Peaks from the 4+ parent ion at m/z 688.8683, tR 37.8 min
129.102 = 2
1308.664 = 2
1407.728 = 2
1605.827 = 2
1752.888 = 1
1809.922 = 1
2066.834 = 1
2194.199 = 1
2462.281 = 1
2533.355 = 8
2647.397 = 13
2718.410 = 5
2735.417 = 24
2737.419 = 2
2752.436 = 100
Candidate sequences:
- MQYNRRFVNVVPTFGKKKGPNANS 90%
Modified residues: none
Calculated mass: 2751.4391 Da
Bonds covered: 8 of 23
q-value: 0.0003
Neutral mass: 2751.444 Da
Peak assignments: precursor = 2752.436; b23 = 2647.397; b22 = 2533.355; b11 = 1407.728; b10 = 1308.664; b13 = 1605.827; b14 = 1752.888; b15 = 1809.922; b18 = 2194.199

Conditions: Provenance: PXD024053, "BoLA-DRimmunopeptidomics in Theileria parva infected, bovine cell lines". Source species: Bos taurus. Enzyme: none (no digestion step).